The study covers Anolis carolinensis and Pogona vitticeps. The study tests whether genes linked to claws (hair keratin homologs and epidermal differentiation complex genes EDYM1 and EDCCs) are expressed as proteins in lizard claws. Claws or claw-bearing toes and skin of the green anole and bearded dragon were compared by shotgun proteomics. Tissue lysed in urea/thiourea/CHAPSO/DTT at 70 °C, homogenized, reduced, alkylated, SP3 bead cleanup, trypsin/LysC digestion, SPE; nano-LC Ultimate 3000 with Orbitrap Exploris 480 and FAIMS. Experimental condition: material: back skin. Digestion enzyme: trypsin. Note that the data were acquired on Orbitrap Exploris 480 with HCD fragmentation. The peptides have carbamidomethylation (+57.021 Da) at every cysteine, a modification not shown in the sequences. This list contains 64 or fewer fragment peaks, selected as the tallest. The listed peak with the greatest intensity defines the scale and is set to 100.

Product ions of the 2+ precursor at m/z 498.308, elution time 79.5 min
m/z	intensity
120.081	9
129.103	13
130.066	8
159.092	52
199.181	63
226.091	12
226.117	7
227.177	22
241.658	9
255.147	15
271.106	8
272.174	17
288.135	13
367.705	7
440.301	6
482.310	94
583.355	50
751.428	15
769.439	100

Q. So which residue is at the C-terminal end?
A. Arginine (R)

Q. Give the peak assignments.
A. 272.174 [y2 +PR] | 482.310 [y4 +PI] | 241.658 [y4++] | 583.355 [y5 +T] | 769.439 [y6 +W] | 227.177 [b2 +LL] | 255.147 [y2-NH3] | 751.428 [y6-H2O] | 199.181 [a2] | 288.135 [int(WT)] | 159.092 [imm. W]

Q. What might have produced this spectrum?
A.
* LLWTPIPR - confident, 99%

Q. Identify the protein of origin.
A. Collagen alpha-1(VII) chain isoform X1 (COL7A1, A0ABM5FJS4, Pogona vitticeps), residues 783 to 790.

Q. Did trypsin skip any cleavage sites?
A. The peptide contains none.

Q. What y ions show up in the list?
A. y2, y4, y5 and y6.

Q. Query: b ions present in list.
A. b2.